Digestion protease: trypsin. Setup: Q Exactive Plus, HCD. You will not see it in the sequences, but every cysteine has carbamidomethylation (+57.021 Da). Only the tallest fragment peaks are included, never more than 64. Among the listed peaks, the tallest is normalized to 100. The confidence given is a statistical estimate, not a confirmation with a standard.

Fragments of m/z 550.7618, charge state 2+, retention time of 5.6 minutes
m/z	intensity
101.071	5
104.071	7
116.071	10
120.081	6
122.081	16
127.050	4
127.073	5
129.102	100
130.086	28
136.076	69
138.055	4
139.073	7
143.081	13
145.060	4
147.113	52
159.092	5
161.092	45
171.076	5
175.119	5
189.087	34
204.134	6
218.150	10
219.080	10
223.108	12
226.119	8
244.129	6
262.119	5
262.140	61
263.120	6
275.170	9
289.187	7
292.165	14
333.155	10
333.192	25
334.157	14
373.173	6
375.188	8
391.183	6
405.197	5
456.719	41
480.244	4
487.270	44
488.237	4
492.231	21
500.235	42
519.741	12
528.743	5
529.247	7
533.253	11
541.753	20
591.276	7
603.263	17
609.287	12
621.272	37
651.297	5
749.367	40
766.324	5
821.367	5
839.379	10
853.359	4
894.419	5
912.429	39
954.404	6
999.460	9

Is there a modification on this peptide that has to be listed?
The answer is no.

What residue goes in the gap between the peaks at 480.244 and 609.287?
Observed difference: 129.043. Matching residue: glutamate (E). Residue mass: 129.043.

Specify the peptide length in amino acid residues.
Residues: 9.

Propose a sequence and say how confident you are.
TSYKETEDK, 99%

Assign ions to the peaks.
129.102 y1-H2O; 136.076 imm. Y; 262.140 y2; 147.113 y1; 161.092 a2; 500.235 y8++; 456.719 y7++; 749.367 y6; 912.429 y7; 621.272 y5; 189.087 b2; 130.086 y1-NH3; 492.231 y4; 541.753 precursor-H2O++; 603.263 y5-H2O; 292.165 int(YK); 609.287 b5; 839.379 b7; 999.460 y8; 375.188 y6++; 591.276 b5-H2O; 244.129 y2-H2O; 373.173 y3-H2O; 391.183 y3; 954.404 b8; 894.419 y7-H2O; 821.367 b7-H2O; 171.076 b2-H2O; 488.237 int(KETE); 480.244 b4

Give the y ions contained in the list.
y1, y2, y3, y4, y5, y6, y7 and y8.

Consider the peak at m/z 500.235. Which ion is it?
The peak at m/z 500.235 is assigned to y8++, which represents the last 8 residues (SYKETEDK), charge 2+.